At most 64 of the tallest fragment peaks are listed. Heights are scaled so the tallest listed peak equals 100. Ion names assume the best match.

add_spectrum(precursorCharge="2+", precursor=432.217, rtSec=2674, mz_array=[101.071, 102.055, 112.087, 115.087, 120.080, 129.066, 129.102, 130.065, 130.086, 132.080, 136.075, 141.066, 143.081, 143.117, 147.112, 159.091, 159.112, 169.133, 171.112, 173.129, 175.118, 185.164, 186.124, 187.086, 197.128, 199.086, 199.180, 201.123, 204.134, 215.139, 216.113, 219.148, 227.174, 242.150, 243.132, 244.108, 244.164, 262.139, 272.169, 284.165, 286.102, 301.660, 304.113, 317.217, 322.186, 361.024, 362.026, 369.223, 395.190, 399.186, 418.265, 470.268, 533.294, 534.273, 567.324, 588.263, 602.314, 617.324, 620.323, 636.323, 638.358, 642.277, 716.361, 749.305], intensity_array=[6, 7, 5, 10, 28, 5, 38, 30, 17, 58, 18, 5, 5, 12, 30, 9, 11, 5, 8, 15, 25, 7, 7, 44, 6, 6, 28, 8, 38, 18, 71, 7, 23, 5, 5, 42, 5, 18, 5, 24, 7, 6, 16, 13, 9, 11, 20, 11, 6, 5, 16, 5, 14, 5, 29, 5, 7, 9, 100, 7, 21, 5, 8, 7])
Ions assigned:
  129.102 y1-H2O
  130.086 y1-NH3
  147.112 y1
  159.091 imm. W
  186.124 y2-H2O
  201.123 y4-NH3++
  204.134 y2
  216.113 a2
  244.108 b2
  286.102 SDT-H2O internal
  301.660 y6-H2O++
  304.113 SDT internal
  317.217 y3
  395.190 y7-NH3++
  418.265 y4
  533.294 y5
  602.314 y6-H2O
  620.323 y6
Peptide matches:
1. GWSDTLGK (confident, 99%)
PTMs: none; Calculated monoisotopic mass: 862.4185 Da; Explained intensity: 42%; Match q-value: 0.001; Protein: C2H2-type domain-containing protein (AXG93_700s1090, A0A176WNN3); Measured neutral mass: 862.419 Da
Probable second peptide in the scan: LLAPTPPR/2 at m/z 432.77, with y1 175.118, b2 227.174, y2 272.169, y3 369.223, y4 470.268, y5 567.324, y6 638.358

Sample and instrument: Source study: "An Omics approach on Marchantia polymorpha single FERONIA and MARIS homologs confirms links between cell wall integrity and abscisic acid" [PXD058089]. Sample origin: Marchantia polymorpha. Conditions of this sample: run type: fraction series; material: thallus with rhizoids; pooled conditions: Tak-1, Tak-2, Mpfer-1, Mpmri-1; extract: strong cation exchange fractionation; fraction: SCX fraction 6. Proteolysis: trypsin. The spectra come from Q Exactive Plus, and fragmentation was by HCD.